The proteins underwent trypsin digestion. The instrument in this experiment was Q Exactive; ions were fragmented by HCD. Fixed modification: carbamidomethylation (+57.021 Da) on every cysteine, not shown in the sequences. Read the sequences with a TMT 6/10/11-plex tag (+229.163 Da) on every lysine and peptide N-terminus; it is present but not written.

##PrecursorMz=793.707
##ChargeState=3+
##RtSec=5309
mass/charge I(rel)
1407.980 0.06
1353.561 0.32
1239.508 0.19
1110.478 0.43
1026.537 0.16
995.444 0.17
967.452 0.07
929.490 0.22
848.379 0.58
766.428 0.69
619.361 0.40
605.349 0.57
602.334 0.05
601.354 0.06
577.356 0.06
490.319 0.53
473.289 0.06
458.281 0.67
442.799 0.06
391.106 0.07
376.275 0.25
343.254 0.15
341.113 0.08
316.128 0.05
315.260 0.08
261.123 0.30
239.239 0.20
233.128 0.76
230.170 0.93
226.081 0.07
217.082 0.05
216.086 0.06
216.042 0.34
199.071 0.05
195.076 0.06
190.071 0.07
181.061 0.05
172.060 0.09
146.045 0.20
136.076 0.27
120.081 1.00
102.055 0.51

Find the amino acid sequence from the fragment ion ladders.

Precursor neutral mass is 2378.099 Da (m/z 793.707, charge state 3+).

The y ladder begins at 19.018 (water plus a proton) and is read from the C-terminus:
y1 376.275: +357.257 = K(+229.16)
y2 490.319: +114.044 = N
y3 619.361: +129.042 = E
y4 766.428: +147.067 = F
y5 929.490: +163.062 = Y
y6 1026.537: +97.047 = P
The gap from the last y ion to the whole peptide (MH+) is 1352.57, which corresponds to unidentified residues

Starting from a proton (1.007), the b series reads from the N-terminus:
b1 343.254: +342.247 = L/I with the terminal +229.16
b2 458.281: +115.027 = D
b3 605.349: +147.068 = F
b4 848.379: +243.030 = Y(+79.97)
b5 995.444: +147.065 = F
b6 1110.478: +115.034 = D
b7 1239.508: +129.030 = E
b8 1353.561: +114.053 = N

IDFY[+79.9663]FDENPYFENK matches; calculated mass 2378.091 Da. The mass differences alone cannot distinguish L from I.

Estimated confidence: 0.99
Explained peaks: 102.055 = imm E | 120.081 = imm F | 136.076 = imm Y | 216.042 = imm Y(ph) | 230.170 = tag ion | 233.128 = int(PY-CO) | 261.123 = int(PY) | 315.260 = a1 | 343.254 = b1 | 376.275 = y1 | 391.106 = int(FY[+79.9663]) | 458.281 = b2 | 473.289 = y2-NH3 | 490.319 = y2 | 577.356 = a3 | 601.354 = y3-H2O | 602.334 = y3-NH3 | 605.349 = b3 | 619.361 = y3 | 766.428 = y4 | 848.379 = b4 | 929.490 = y5 | 967.452 = a5 | 995.444 = b5 | 1026.537 = y6 | 1110.478 = b6 | 1239.508 = b7 | 1353.561 = b8